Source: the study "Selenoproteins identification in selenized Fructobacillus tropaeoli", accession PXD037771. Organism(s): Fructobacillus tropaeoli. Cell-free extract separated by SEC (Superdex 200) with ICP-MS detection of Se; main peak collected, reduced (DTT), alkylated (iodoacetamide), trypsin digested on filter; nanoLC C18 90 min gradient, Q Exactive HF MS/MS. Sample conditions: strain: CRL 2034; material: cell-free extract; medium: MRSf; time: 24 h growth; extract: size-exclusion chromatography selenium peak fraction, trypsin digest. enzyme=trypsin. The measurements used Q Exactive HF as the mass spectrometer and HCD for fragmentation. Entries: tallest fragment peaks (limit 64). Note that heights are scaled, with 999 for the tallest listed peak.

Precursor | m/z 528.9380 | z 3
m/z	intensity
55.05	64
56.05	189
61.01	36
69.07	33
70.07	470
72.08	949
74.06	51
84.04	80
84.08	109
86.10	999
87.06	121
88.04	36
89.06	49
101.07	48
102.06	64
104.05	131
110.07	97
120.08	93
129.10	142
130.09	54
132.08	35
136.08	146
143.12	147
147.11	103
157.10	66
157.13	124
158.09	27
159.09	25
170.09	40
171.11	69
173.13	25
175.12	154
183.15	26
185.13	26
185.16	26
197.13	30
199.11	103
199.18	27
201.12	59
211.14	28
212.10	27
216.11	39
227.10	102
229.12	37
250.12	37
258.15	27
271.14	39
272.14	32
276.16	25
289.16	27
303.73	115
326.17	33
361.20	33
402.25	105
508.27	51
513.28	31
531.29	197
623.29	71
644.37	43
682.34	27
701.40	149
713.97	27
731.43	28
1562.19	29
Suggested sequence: LM[Oxidation]HGLNMAGIELNR
Chance of being right: 0.50
Runners-up: LMHGLNM[Oxidation]AGIELNR, 0.50
Protein: Large ribosomal subunit protein bL20 (rplT, A0A3F3H048) | Protein positions: 78-91
Peak identities (first sequence): Imm-E-H2O at 84.04, Imm-L/I at 86.10, Imm-N at 87.06, Imm-E at 102.06, Imm-M at 104.05, Imm-H at 110.07, y1-NH3 at 158.09, y1 at 175.12, b2-CH4SO at 197.13, y2-NH3 at 272.14, y2 at 289.16, y3 at 402.25, y4-H2O at 513.28, y4 at 531.29, y5 at 644.37, b6 at 682.34, y6 at 701.40